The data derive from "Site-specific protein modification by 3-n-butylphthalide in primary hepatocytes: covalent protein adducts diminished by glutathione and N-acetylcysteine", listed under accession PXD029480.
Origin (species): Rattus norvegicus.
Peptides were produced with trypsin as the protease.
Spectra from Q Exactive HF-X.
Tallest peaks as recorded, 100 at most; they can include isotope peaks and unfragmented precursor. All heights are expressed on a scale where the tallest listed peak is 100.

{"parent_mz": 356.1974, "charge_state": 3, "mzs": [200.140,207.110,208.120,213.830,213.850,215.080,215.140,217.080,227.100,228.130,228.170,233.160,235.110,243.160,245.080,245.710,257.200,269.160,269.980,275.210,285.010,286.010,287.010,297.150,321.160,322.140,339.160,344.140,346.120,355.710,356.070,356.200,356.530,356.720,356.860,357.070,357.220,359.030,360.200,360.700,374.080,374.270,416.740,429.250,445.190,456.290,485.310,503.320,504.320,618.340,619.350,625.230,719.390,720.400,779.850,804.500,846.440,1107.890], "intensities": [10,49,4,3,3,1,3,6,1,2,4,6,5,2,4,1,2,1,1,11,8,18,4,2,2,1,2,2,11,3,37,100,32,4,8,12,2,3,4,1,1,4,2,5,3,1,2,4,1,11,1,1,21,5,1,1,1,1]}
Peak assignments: 275.210 = y2 | 374.270 = y3 | 503.320 = y4 | 618.340 = y5 | 719.390 = y6 | 360.200 = y6++ | 416.740 = y7++ | 235.110 = b2 | 485.310 = y4-H2O | 243.160 = y4-H2O++ | 207.110 = a2 | 215.140 = int(IT) | 217.080 = int(TD) | 228.170 = int(VK) | 445.190 = int(TDEV) | 360.700 = y6++ isotope | 504.320 = y4 isotope | 720.400 = y6 isotope
Possible peptides:
  SFITDEVKK (confident, 99%)
PTMs: none; Elemental formula: C48H79N11O16; Theoretical neutral mass: 1065.5706 Da; Mass error: -0.2 ppm; Backbone bonds with an ion: 6 of 8; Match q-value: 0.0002; Peptide ends: one end was not made by the enzyme